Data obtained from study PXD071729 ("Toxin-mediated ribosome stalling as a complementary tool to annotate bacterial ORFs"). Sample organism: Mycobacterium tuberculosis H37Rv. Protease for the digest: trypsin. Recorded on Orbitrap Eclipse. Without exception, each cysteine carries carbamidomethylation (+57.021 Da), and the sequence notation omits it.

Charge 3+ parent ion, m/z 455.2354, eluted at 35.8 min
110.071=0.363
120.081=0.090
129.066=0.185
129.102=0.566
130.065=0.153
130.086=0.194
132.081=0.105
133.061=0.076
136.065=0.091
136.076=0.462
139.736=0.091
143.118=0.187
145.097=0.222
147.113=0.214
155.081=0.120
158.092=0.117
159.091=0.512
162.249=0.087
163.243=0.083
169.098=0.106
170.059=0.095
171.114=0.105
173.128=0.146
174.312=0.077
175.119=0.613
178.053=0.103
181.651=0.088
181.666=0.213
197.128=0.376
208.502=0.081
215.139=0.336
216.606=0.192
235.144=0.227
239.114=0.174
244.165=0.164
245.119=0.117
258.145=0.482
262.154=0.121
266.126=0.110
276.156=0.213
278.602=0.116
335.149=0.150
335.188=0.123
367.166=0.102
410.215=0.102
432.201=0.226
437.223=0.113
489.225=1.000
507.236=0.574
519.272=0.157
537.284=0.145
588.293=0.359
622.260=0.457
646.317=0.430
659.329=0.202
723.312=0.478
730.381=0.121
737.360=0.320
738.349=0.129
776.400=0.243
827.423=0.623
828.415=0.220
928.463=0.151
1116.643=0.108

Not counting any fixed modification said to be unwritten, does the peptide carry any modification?
None.

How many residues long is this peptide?
A total of 14 residues.

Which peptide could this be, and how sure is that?
1. VAGAHTPAAVGPCR	secure

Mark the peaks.
- 110.071: immonium H
- 143.118: a2
- 158.092: y1-NH3
- 171.114: b2
- 175.119: y1
- 216.606: y3++
- 245.119: y4++
- 266.126: internal GAH
- 335.149: y2
- 432.201: y3
- 489.225: y4
- 519.272: b6-H2O
- 537.284: b6
- 588.293: y5
- 659.329: y6
- 730.381: y7
- 776.400: b9
- 827.423: y8
- 928.463: y9

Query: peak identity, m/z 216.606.
That's y3++ at m/z 216.606, in other words the last 3 residues (PCR), charge 2+.

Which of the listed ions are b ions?
b2, b6 and b9.

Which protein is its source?
Probable lipoprotein LpqZ (lpqZ, O50459), residues 162 to 175.